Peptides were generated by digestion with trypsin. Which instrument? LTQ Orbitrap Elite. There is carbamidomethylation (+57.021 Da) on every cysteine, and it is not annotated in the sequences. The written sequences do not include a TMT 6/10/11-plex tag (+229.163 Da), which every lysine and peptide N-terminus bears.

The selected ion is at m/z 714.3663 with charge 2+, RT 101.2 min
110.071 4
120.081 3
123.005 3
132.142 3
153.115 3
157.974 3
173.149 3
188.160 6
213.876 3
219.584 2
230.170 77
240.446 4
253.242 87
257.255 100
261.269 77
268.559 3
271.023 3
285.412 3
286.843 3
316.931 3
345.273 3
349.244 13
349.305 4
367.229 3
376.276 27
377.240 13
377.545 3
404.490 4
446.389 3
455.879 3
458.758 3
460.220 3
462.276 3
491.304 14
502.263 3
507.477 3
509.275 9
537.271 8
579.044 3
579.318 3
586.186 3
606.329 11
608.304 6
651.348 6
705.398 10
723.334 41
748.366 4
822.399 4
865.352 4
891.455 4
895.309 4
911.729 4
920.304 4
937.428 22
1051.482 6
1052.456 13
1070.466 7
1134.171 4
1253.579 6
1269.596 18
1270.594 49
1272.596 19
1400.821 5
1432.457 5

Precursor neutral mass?
Using (m/z − 1.00728) × 2, the mass is 1426.718 Da.

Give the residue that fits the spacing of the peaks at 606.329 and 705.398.
The distance between the peaks is 99.069, which fits the residue mass of valine (V), 99.068.

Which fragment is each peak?
y1 376.276, y2 491.304, y3 606.329, y4 705.398, y6 891.455, y7 1051.482, b1 377.240, b2 537.271, b3 608.304, b4 723.334, b5 822.399, b6 937.428, b7 1052.456, a1 349.244, a2 509.275, imm F 120.081, tag ion 230.170

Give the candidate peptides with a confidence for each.
FCADVDDK
Match probability: 0.99

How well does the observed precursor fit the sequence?
Theoretical m/z = 714.3657, thus error = +0.9 ppm.

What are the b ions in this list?
b1, b2, b3, b4, b5, b6 and b7.